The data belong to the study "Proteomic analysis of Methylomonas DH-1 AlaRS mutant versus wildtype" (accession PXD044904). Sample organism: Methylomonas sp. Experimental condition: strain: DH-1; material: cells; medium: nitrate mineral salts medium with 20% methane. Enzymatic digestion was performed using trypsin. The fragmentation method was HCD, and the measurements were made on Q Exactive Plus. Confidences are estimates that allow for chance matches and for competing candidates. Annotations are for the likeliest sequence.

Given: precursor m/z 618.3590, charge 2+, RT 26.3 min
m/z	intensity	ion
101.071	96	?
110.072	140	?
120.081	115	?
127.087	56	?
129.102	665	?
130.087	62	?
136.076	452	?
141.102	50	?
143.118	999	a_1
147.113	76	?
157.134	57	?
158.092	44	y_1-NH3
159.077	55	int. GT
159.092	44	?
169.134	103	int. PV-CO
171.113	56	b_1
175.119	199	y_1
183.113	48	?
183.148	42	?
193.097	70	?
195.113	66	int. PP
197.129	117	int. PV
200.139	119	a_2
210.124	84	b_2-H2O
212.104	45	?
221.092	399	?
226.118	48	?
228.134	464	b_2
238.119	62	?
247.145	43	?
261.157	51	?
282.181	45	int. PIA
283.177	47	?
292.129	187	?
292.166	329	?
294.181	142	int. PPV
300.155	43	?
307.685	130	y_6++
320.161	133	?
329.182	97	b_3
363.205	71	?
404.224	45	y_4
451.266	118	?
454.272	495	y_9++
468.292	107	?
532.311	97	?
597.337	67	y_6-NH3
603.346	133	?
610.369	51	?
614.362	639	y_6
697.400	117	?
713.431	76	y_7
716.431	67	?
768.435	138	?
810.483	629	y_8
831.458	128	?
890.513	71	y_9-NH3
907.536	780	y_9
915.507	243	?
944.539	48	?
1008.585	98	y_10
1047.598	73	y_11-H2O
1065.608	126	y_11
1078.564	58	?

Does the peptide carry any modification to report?
Yes, this peptide has carbamidomethylation on the N-terminus.

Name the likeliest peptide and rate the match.
[Carbamidomethyl]-IGTPPVPIASAR
Conf.: fairly confident, 85%
Lower-ranked matches: none of these - doubtful, 15%